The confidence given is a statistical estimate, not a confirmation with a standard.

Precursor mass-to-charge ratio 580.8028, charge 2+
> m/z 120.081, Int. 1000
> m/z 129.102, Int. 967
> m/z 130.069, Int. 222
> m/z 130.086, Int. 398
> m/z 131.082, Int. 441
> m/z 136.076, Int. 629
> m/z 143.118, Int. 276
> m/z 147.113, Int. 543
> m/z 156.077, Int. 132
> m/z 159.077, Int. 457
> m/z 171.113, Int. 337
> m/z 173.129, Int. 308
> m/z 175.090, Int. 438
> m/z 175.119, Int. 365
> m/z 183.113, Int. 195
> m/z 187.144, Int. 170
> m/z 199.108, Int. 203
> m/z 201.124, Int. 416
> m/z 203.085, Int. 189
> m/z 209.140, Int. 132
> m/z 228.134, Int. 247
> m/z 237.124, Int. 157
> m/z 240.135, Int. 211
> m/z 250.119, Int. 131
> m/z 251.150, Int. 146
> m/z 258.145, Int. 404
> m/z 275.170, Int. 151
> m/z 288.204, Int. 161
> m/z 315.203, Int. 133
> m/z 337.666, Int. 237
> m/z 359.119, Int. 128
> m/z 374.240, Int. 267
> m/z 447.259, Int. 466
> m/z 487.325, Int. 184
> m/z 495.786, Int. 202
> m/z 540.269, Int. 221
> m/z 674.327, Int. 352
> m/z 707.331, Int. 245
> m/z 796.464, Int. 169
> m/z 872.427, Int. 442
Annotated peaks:
y1	147.113
y2	275.170
y3	374.240
y4	487.325
b2	203.085
y1-18	129.102
y1-17	130.086
y2-17	258.145
a2	175.090
int(DEN)	359.119
Call: MADENIIVQK
Match probability: 99%
Modifications: none
Error: +0.3 ppm
Bond coverage: 5 of 9
From protein: Methylcrotonoyl-CoA carboxylase beta chain, mitochondrial (Mccc2, Q3ULD5)
Protein positions: 226-235
Protein's organism: Mus musculus
Observed mass: 1159.591 Da
Termini: one end was not made by the enzyme
Residues the ladder does not order: M1-A2, D3-I6

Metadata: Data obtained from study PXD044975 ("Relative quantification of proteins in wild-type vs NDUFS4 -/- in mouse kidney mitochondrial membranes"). Sample source (organism): Mus musculus. Experimental condition: material: kidney mitochondrial membranes; genotype: Ndufs4 knockout (-/-); health: Leigh syndrome model; time: age 4-5 weeks. Digested with trypsin. Mass spectrometer Q Exactive HF, fragmentation HCD.